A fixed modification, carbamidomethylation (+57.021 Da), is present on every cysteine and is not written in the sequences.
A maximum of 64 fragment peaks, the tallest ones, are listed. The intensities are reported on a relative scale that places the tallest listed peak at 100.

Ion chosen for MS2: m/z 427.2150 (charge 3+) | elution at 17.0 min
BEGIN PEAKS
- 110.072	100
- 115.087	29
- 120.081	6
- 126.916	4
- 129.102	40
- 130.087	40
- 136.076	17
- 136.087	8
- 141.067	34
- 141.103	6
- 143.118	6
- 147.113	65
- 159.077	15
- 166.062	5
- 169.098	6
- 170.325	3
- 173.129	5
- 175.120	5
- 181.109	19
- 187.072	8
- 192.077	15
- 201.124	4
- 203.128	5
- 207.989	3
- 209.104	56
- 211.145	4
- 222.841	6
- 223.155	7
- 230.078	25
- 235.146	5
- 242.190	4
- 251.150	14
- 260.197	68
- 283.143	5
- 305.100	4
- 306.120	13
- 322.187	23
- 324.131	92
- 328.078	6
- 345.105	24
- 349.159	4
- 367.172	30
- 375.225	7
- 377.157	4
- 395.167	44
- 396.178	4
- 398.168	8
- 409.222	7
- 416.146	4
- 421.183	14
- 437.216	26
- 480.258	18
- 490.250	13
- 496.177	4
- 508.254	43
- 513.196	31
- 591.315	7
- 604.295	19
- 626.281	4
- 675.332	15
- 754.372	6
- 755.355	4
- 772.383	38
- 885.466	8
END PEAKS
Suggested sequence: ADAHLPANDDIK - 98%
Formula: C54H86N16O20
Theoretical neutral mass: 1278.6204 Da
Explained intensity: 80%
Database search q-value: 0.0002
Protein match: Histidine--tRNA ligase, mitochondrial (SMACR_05873, A0A8S8ZJA7)
Residues: 308-319
Taxon: Sordaria macrospora
Order not shown by the fragments: A1-D2, A3-H4
Peaks accounted for: y1 at 147.113 | y2 at 260.197 | y3 at 375.225 | y4 at 490.250 | y5 at 604.295 | y6 at 675.332 | y7 at 772.383 | y8 at 885.466 | b2 at 187.072 | b4 at 395.167 | b5 at 508.254 | y1-H2O at 129.102 | y1-NH3 at 130.087 | y7-H2O at 754.372 | y7-NH3 at 755.355 | b4-H2O at 377.157 | a2 at 159.077 | a4 at 367.172 | a5 at 480.258 | PA-CO internal at 141.103 | PA internal at 169.098 | AH-CO internal at 181.109 | AH internal at 209.104 | LP internal at 211.145 | HL-CO internal at 223.155 | ND internal at 230.078 | HL internal at 251.150 | PAN internal at 283.143 | AHL internal at 322.187 | DAH internal at 324.131 | NDD internal at 345.105 | PAND internal at 398.168 | DAHL internal at 437.216 | PANDD internal at 513.196 | PANDDI internal at 626.281 | Imm-H at 110.072

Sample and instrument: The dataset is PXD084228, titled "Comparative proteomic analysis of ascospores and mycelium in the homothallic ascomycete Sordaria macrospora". The sample was prepared from Sordaria macrospora. Experimental condition: genotype: wild type; medium: SWG medium. The enzyme used for digestion was trypsin. Peptides were fragmented with HCD and the spectra were recorded on Q Exactive HF.